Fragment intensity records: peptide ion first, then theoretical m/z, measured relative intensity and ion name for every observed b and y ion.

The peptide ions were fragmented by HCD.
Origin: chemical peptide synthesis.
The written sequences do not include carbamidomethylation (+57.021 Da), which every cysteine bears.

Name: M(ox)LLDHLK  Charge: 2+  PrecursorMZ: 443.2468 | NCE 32
<peaks>
mass=738.451;height=28 [y6]
mass=625.367;height=100 [y5]
mass=512.283;height=44 [y4]
mass=489.238;height=20 [b4]
mass=397.256;height=51 [y3]
mass=374.211;height=12 [b3]
mass=369.729;height=3 [y6++]
mass=313.187;height=5 [y5++]
mass=261.127;height=20 [b2]
mass=260.197;height=28 [y2]
mass=147.113;height=44 [y1]
</peaks>

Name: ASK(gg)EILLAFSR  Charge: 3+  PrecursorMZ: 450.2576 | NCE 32
<peaks>
mass=869.509;height=1 [b7]
mass=819.509;height=1 [y7]
mass=756.425;height=17 [b6]
mass=706.425;height=11 [y6]
mass=643.341;height=25 [b5]
mass=593.341;height=67 [y5]
mass=530.257;height=12 [b4]
mass=480.257;height=100 [y4]
mass=409.219;height=46 [y3]
mass=401.214;height=4 [b3]
mass=322.174;height=1 [b5++]
mass=297.174;height=1 [y5++]
mass=262.151;height=11 [y2]
mass=240.632;height=1 [y4++]
mass=175.119;height=10 [y1]
mass=159.076;height=2 [b2]
</peaks>

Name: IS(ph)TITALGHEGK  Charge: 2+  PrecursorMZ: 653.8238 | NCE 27
<peaks>
mass=1026.558;height=14 [y10]
mass=925.510;height=25 [y9]
mass=837.412;height=11 [b8]
mass=812.426;height=100 [y8]
mass=711.378;height=53 [y7]
mass=640.341;height=48 [y6]
mass=527.257;height=60 [y5]
mass=513.783;height=8 [y10++]
mass=470.236;height=15 [y4]
mass=463.259;height=5 [y9++]
mass=406.717;height=5 [y8++]
mass=333.177;height=10 [y3]
mass=281.090;height=7 [b2]
mass=204.134;height=21 [y2]
mass=147.113;height=25 [y1]
</peaks>

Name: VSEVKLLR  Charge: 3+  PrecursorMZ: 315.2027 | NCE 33
<peaks>
mass=757.493;height=3 [y6]
mass=628.450;height=45 [y5]
mass=529.382;height=72 [y4]
mass=422.766;height=6 [y7++]
mass=401.287;height=65 [y3]
mass=316.150;height=2 [b3]
mass=314.729;height=5 [y5++]
mass=288.203;height=49 [y2]
mass=265.195;height=6 [y4++]
mass=187.108;height=6 [b2]
mass=175.119;height=100 [y1]
</peaks>